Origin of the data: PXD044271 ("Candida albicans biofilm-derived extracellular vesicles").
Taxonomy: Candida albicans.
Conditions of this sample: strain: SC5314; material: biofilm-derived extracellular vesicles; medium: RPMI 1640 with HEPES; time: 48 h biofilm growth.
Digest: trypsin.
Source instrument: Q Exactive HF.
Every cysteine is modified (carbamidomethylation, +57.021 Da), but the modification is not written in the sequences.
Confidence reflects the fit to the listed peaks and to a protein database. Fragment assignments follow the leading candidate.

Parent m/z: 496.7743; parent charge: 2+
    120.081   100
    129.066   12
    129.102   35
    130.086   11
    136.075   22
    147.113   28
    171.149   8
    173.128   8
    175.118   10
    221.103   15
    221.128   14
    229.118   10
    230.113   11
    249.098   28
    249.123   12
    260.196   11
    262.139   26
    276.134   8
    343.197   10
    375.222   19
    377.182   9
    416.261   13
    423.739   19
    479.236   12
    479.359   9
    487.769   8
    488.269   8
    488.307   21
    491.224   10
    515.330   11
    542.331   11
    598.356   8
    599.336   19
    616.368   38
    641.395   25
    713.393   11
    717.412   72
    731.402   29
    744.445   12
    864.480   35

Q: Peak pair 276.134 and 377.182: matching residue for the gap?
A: It works out to 101.048, which fits threonine (T) (residue mass 101.048).

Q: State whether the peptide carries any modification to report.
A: Negative.

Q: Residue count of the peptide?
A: The peptide has 9 residues.

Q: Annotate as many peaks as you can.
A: imm(F) (120.081) | b2 (129.066) | y1-H2O (129.102) | y1-NH3 (130.086) | y1 (147.113) | int FT-CO (221.128) | int LD (229.118) | int TQ (230.113) | int FT (249.123) | y2 (262.139) | b3 (276.134) | int TQL (343.197) | y3 (375.222) | b4 (377.182) | y7-H2O 2+ (423.739) | precursor-H2O 2+ (487.769) | precursor-H2O 2+ isotope (488.269) | y4 (488.307) | y5-H2O (598.356) | y5-NH3 (599.336) | y5 (616.368) | b7-H2O (713.393) | y6 (717.412) | b7 (731.402) | y7 (864.480)

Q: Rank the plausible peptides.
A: GAFTQLLDK
Probability correct: 0.99

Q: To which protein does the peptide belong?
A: Uncharacterized protein (NUO3, A0A1D8PPB2), residues 96 to 104.

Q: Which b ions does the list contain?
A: b2, b3, b4 and b7.

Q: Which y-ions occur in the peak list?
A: y1, y2, y3, y4, y5, y6 and y7.

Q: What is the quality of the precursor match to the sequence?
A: m/z (calc) = 496.7742; error = +0.2 ppm.